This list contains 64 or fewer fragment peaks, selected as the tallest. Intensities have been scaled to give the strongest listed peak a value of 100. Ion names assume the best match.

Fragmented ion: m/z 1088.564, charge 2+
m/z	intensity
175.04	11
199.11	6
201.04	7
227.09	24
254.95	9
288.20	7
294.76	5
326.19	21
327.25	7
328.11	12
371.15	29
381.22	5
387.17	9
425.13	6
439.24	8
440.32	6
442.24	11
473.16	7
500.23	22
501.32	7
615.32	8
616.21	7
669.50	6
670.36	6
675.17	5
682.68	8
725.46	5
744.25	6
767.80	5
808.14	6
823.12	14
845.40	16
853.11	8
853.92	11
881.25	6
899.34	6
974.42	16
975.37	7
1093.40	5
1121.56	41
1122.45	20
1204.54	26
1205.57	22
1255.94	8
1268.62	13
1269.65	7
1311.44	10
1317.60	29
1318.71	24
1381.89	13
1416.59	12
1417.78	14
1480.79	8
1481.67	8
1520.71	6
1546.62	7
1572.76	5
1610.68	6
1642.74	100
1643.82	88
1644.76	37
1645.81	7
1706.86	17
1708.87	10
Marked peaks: 175.04 [y1+]; 201.04 [b2+]; 288.20 [y2+]; 371.15 [b4+]; 387.17 [y3+]; 442.24 [a5+]; 500.23 [y4+]; 501.32 [y4+ iso1]; 615.32 [y5+]; 744.25 [y6+]; 845.40 [y7+]; 853.92 [y14++]; 974.42 [y8+]; 975.37 [y8+ iso1]; 1121.56 [y9+]; 1122.45 [y9+ iso1]; 1268.62 [y10+]; 1269.65 [y10+ iso1]; 1480.79 [y12+]; 1481.67 [y12+ iso1]; 1706.86 [y14+]
Ranked matches:
1) AELGVPEVLM[Oxidation]FETEDLVLR (99%)
Modifications: oxidation on M10; Molecular formula: C97H158N22O32S; Monoisotopic mass: 2175.1133 Da; Backbone bonds with an ion: 14 of 18; Stretches of unproven order: A1-E2, L3-G4, P6-E7, V8-L9

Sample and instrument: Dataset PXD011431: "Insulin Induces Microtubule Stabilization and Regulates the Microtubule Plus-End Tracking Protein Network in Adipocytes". Species listed for the study: Rattus norvegicus and Mus musculus. The fragment scans are low resolution (about ±0.5 m/z).